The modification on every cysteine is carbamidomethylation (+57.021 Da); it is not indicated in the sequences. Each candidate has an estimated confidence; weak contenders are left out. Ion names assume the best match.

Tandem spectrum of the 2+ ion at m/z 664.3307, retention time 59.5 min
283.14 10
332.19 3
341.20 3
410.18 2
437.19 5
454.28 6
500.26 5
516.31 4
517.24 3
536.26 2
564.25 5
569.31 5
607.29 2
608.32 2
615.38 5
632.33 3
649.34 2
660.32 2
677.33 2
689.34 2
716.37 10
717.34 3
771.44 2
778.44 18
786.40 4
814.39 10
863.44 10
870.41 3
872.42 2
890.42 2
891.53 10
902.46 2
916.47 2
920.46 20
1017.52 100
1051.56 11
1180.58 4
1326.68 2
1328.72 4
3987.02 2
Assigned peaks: 341.20 is y3 | 454.28 is y4 | 569.31 is y5 | 716.37 is y6 | 863.44 is y7 | 920.46 is y8 | 1017.52 is y9 | 1180.58 is y10 | 500.26 is y9-H2O++ | 283.14 is a2 | 564.25 is internal PGFFD | 677.33 is internal PGFFDL
Top hit: FYPGFFDLHGK
Conf.: 99%
Modified residues: none | Elemental formula: C67H86N14O15 | Theoretical neutral mass: 1326.6397 Da | Precursor mass error: +5.4 ppm | Observed mass: 1326.647 Da

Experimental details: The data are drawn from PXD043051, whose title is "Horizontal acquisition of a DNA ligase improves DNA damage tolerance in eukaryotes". This one is from Adineta vaga. Sample conditions: material: whole animal soluble protein extract. Protease for the digest: trypsin. Mass spectrometer used: timsTOF Pro.